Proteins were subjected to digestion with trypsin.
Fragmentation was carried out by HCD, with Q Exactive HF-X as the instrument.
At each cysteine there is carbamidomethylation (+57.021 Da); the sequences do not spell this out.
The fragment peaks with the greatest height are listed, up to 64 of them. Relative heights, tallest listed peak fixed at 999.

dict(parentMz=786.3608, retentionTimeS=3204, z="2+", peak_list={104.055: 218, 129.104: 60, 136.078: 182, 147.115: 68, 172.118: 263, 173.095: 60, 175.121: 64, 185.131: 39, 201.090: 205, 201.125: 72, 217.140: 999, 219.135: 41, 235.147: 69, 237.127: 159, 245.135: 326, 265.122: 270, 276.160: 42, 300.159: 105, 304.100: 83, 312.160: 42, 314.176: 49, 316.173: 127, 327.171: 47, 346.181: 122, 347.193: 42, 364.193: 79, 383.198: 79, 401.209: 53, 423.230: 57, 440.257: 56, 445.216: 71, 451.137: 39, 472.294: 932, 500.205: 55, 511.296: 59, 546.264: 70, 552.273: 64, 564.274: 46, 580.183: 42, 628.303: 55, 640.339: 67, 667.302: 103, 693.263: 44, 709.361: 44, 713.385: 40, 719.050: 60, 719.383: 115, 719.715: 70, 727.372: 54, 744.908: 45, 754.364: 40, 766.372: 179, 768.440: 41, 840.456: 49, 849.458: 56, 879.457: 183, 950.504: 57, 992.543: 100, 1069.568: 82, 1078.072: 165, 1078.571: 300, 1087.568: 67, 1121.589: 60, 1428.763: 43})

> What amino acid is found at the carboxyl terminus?
K, that is, lysine.

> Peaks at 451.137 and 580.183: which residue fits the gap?
Measured gap 129.046 versus residue mass 129.043: a match to glutamate (E).

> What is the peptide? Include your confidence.
MGDM[+15.9949]ELIVDEFEK 0.98

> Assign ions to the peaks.
147.115	y(1)
276.160	y(2)
423.230	y(3)
552.273	y(4)
667.302	y(5)
766.372	y(6)
879.457	y(7)
992.543	y(8)
1121.589	y(9)
304.100	b(3)
451.137	b(4)
580.183	b(5)
693.263	b(6)
129.104	y(1)-18
754.364	p-64(2+)
104.055	immonium M

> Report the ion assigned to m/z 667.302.
What appears at m/z 667.302 is y(5), namely the last 5 residues (DEFEK), charge 1+.